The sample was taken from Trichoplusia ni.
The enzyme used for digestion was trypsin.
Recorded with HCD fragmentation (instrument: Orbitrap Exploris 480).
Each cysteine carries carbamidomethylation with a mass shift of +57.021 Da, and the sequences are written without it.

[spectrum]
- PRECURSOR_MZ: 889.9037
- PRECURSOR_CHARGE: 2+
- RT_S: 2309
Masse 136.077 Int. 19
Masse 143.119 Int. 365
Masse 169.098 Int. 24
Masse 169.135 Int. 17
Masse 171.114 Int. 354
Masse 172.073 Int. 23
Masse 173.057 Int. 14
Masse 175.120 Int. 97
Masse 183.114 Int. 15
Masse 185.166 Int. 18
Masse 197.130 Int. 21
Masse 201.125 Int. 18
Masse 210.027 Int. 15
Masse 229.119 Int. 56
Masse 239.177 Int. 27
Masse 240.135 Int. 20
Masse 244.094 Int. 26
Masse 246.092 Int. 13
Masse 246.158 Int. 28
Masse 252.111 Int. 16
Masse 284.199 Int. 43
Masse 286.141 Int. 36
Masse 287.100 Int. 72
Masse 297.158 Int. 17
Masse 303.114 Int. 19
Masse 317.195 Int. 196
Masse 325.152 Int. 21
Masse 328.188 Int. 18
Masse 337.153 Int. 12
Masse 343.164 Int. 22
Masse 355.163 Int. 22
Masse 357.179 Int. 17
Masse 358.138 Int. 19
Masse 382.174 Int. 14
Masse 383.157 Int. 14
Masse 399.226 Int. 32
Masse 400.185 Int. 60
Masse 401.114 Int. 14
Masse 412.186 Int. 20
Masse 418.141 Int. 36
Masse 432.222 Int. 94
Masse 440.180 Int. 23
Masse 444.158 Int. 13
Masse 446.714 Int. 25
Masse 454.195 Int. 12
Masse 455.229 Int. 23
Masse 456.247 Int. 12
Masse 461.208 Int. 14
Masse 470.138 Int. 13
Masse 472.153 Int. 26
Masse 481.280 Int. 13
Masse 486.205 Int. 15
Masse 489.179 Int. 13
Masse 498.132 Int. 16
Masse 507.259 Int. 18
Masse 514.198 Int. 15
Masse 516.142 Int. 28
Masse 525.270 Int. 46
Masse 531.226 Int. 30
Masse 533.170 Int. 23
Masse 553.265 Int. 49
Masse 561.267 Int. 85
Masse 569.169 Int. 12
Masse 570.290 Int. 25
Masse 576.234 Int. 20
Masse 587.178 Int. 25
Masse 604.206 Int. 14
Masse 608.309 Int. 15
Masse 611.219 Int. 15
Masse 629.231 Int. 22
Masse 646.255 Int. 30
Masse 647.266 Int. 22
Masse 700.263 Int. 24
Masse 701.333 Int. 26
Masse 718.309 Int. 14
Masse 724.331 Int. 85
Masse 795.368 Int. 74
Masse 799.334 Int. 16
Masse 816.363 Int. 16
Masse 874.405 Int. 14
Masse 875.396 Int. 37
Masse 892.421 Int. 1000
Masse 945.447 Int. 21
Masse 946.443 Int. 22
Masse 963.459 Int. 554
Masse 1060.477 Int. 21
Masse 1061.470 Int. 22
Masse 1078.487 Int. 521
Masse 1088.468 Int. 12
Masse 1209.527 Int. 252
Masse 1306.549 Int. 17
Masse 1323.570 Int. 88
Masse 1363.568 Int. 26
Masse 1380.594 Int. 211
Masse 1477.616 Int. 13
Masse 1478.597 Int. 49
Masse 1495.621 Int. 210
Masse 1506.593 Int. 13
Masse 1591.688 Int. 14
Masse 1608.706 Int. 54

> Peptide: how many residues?
17 amino acid residues.

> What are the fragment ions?
| m/z | ion |
|---|---|
| 175.120 | y1 |
| 246.158 | y2 |
| 317.195 | y3 |
| 432.222 | y4 |
| 561.267 | y5 |
| 724.331 | y6 |
| 795.368 | y7 |
| 892.421 | y8 |
| 446.714 | y8++ |
| 963.459 | y9 |
| 1078.487 | y10 |
| 1209.527 | y11 |
| 1323.570 | y12 |
| 1380.594 | y13 |
| 1495.621 | y14 |
| 1608.706 | y15 |
| 171.114 | b2 |
| 284.199 | b3 |
| 399.226 | b4 |
| 456.247 | b5 |
| 570.290 | b6 |
| 701.333 | b7 |
| 816.363 | b8 |
| 874.405 | y8-H2O |
| 875.396 | y8-NH3 |
| 945.447 | y9-H2O |
| 1060.477 | y10-H2O |
| 1306.549 | y12-NH3 |
| 1363.568 | y13-NH3 |
| 1477.616 | y14-H2O |
| 1478.597 | y14-NH3 |
| 1591.688 | y15-NH3 |
| 553.265 | b6-NH3 |
| 799.334 | b8-NH3 |
| 143.119 | a2 |
| 169.098 | int(AP) |
| 172.073 | int(GN) |
| 173.057 | int(DG) |
| 201.125 | int(LD-CO) |
| 229.119 | int(LD) |
| 240.135 | int(APA) |
| 246.092 | int(NM) |
| 286.141 | int(LDG) |
| 287.100 | int(DGN) |
| 303.114 | int(GNM) |
| 328.188 | int(VLD) |
| 355.163 | int(DAPA) |
| 400.185 | int(LDGN) |
| 418.141 | int(DGNM) |
| 461.208 | int(PAYE) |
| 576.234 | int(PAYED) |
| 647.266 | int(PAYEDA) |
| 136.077 | Imm-Y |
| 946.443 | y9-H2O M+1 |

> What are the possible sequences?
- AVLDGNMDAPAYEDAAR, probability 0.99

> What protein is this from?
Paired amphipathic helix protein Sin3b (LOC113504319, A0A7E5WQC9), residues 1135 to 1151 (other genes whose proteins hold it: 1).

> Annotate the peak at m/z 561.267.
m/z: 561.267 | Ion: y5 | Description: the last 5 residues (EDAAR), charge 1+

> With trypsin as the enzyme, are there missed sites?
No.

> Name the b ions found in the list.
b2, b3, b4, b5, b6, b7 and b8.